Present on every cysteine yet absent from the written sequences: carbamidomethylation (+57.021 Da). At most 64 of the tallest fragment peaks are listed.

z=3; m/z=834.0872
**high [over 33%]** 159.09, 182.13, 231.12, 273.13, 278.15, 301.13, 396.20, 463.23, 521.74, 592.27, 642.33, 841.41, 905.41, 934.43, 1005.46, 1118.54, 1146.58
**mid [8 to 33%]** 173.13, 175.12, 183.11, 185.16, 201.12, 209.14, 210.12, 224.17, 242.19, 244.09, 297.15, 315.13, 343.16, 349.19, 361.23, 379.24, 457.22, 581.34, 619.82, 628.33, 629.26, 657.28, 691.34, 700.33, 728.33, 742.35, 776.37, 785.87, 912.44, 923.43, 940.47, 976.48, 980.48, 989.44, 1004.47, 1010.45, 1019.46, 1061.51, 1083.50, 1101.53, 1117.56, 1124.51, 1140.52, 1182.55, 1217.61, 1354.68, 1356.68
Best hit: IKHYISAFGEHVIANEVENAMK
Match probability: 0.99
Modified residues: none
Elemental formula: C112H174N30O33S
Theoretical neutral mass: 2499.2580 Da
Matched intensity: 38%
Protein: GH3 auxin-responsive promoter (Fjoh_1025, A5FL67)
Position in protein: 362-383
Taxon: Flavobacterium johnsoniae
Residues whose order the peaks leave open: I1-K2, Y4-I5, S6-E10, N15-E16, M21-K22
Fragment matches: 224.17 b2-H2O, 242.19 b2, 278.15 y2, 315.13 internal ANE, 343.16 internal NEV, 349.19 y3, 361.23 b3-H2O, 379.24 b3, 463.23 y4, 592.27 y5, 642.33 b11++, 691.34 y6, 923.43 y17++, 934.43 y8, 1005.46 y9, 1061.51 y19++, 1101.53 y10-NH3, 1118.54 y10, 1146.58 b10, 1217.61 y11, 1354.68 y12

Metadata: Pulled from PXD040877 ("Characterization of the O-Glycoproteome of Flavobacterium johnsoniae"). Material from Flavobacterium johnsoniae UW101 was analysed. Sample details: strain: UW101; material: soluble fraction; extract: SDS-PAGE gel bands, trypsin digest. The digestion used trypsin. The instrument used was Orbitrap Fusion Lumos.